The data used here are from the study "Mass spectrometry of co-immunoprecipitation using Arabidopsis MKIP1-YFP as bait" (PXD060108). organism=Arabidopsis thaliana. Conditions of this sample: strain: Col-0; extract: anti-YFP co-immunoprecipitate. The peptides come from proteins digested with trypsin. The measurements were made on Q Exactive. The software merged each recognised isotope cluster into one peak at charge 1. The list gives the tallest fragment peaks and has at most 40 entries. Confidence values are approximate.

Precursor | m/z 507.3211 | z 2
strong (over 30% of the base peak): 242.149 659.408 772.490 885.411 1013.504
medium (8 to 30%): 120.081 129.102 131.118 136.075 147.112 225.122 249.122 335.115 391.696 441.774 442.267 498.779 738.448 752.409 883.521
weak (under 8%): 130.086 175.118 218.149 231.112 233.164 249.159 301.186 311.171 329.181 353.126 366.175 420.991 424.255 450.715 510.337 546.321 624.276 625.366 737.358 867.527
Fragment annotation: 147.112: y1; 218.149: y2; 546.321: y5; 659.408: y6; 772.490: y7; 242.149: b2; 867.527: b8; 129.102: y1-H2O; 130.086: y1-NH3; 883.521: y8-NH3; 441.774: y8-H2O^2+; 442.267: y8-NH3^2+; 225.122: b2-NH3; 311.171: int LNT-H2O; 329.181: int LNT
Putative IDs:
#1 LQILNTIAK	firm, 99%
Precursor error: -0.4 ppm | Backbone bonds with an ion: 5 of 8 | Order taken from the database: L1-Q2, N5-I7